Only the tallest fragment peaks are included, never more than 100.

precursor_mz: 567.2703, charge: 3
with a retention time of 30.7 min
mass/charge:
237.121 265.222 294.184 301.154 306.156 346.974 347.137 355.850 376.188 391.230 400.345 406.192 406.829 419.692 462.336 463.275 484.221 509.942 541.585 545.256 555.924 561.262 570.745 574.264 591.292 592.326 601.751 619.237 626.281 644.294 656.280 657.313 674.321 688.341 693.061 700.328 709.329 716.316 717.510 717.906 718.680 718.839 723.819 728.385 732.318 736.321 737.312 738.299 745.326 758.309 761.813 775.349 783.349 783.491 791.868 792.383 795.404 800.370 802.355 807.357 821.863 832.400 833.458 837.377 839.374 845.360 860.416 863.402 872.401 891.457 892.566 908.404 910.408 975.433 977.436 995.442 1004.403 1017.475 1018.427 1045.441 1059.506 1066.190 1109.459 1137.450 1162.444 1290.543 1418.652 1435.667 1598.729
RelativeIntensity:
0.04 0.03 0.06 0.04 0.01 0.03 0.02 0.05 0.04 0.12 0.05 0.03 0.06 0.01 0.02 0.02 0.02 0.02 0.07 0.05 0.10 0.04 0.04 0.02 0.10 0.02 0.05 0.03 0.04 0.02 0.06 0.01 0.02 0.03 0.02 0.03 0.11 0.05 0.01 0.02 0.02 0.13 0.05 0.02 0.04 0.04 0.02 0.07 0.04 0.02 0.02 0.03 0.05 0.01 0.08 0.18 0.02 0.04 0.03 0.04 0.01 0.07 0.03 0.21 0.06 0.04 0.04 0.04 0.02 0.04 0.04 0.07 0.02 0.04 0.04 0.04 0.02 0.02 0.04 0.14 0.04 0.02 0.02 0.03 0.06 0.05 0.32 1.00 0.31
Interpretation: TYSDRDVASNEAPFK, very strong
PTMs: none
Calculated mass: 1698.7849 Da
Precursor error: +2.4 ppm
Bond coverage: 8 of 14
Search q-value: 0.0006
Residues whose order the peaks leave open: S3-D6, N10-A12, F14-K15
Fragment ions:
294.184,y2
391.230,y3
792.383,y7
1435.667,y13
1598.729,y14
738.299,b6
837.377,b7
908.404,b8
995.442,b9
775.349,y7-NH3
1059.506,y10-H2O
1418.652,y13-NH3
709.329,y13-H2O²⁺
977.436,b9-H2O
237.121,a2
561.262,p-H2O³⁺

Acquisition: Protease for the digest: trypsin. The mass spectrometer was timsTOF Pro.